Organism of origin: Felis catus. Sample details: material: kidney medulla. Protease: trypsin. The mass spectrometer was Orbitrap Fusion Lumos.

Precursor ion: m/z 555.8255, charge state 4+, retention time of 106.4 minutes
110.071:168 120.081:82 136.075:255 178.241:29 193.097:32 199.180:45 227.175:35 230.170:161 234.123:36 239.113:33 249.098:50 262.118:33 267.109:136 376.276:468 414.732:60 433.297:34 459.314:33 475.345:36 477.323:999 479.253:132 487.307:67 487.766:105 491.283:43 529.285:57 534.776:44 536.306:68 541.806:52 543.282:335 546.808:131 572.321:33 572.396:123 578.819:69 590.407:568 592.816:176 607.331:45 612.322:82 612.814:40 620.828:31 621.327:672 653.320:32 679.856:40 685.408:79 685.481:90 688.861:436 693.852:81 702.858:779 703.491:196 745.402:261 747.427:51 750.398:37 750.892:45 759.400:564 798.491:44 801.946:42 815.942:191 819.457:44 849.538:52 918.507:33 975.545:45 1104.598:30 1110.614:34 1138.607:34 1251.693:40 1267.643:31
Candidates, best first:
1. HEFGK(tmt)EQVGYLLLTK(tmt) - near certain
PTMs: a TMT 6/10/11-plex tag on K5 and a TMT 6/10/11-plex tag on K15
Chemical formula: C98[13C]8H168N22[15N]2O27
Calculated mass: 2219.2720 Da
Matched intensity: 75%
Bond coverage: 11 of 14
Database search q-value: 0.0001
Assignments: 477.323 y2 | 702.858 b10++ | 621.327 b9++ | 590.407 y3 | 759.400 b11++ | 376.276 y1 | 543.282 b7++ | 136.075 Y immonium | 703.491 y4 | 815.942 b12++ | 592.816 b8++ | 110.071 H immonium | 230.170 whole tag | 267.109 b2 | 479.253 b6++ | 572.396 y3-H2O | 685.481 y4-H2O | 612.322 b9-H2O++ | 120.081 F immonium | 693.852 b10-H2O++ | 487.307 internal K(tmt)E | 414.732 b5++ | 249.098 b2-H2O | 199.180 internal LL-CO | 750.892 b11-NH3++ | 612.814 b9-NH3++ | 750.398 b11-H2O++ | 227.175 internal LL | 459.314 y2-H2O | 239.113 a2